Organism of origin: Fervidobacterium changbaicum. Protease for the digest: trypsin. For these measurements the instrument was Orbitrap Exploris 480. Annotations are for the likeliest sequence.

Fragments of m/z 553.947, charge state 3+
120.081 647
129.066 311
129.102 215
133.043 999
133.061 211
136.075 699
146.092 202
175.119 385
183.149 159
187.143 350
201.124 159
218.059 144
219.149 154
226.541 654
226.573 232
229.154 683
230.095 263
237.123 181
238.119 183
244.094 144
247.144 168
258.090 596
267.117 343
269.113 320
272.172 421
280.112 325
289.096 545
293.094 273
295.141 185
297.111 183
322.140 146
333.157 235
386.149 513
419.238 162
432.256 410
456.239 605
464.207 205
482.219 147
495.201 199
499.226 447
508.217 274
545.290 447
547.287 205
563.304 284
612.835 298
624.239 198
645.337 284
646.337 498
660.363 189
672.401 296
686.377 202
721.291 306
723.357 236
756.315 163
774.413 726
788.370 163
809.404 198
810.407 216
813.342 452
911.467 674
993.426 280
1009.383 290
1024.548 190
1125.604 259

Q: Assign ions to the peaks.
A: {"175.119": "y1 +R", "432.256": "y4 +GSL", "547.287": "y5 +D", "660.363": "y6 +L", "774.413": "y7 +N", "911.467": "y8 +H", "456.239": "y8(2+)", "1024.548": "y9 +L", "1125.604": "y10 +T", "563.304": "y10(2+)", "612.835": "y11(2+) +V", "686.377": "y12(2+) +F", "129.066": "b2 +AG", "289.096": "b3 +C(+57.02)", "120.081": "imm F", "133.043": "imm C(cam)"}

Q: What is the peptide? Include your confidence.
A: AGC(+57.02)FVTLHNLDGSLR (confident)

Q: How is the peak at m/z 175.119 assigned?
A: m/z 175.119 is due to y1, that is, the last residue (R), charge 1+.

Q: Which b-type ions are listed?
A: b2 and b3.